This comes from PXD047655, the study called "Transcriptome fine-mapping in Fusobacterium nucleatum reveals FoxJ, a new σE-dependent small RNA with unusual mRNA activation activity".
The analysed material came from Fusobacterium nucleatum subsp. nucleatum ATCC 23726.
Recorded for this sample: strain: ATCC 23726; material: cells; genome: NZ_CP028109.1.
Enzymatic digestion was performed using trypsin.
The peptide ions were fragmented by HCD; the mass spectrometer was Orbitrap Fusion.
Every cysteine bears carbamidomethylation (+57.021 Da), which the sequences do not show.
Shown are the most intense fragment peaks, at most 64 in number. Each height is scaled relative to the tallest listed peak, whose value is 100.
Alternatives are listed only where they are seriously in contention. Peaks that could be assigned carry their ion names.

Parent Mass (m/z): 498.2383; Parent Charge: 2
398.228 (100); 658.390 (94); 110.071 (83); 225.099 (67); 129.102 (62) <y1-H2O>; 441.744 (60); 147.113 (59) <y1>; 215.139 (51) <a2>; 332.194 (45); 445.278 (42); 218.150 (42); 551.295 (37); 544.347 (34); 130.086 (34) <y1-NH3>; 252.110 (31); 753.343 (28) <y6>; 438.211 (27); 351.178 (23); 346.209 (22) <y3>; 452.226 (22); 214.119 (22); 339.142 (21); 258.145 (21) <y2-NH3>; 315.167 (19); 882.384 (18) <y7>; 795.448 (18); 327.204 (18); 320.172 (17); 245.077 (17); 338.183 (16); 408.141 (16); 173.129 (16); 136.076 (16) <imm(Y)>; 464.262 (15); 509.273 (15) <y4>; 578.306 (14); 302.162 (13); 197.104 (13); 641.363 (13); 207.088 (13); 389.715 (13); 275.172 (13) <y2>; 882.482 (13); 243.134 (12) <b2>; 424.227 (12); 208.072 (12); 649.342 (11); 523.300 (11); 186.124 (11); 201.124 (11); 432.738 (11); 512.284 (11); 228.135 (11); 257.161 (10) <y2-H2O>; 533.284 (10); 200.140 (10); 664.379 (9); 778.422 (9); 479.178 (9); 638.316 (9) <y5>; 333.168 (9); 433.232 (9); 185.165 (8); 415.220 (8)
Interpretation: LEDEYAQK
Confidence: 99%
Mods: none
Monoisotopic mass: 994.4607 Da
Backbone bonds with an ion: 7 of 7
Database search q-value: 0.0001
Source protein: Bacterial extracellular solute-binding protein, family 7 (HMPREF0397_0438, D5RB53)
Position in protein: 287-294
Residues the ladder does not order: none
Likely co-fragmented peptide: ISHNVLNAK (2+, m/z 498.29): b2 201.12, y2 218.15, y3 332.19, b3 338.18, y4 445.28, b4 452.23, y5 544.35, b5 551.30, y6 658.39, b6 664.38, b7 778.42, y7 795.45, y8 882.48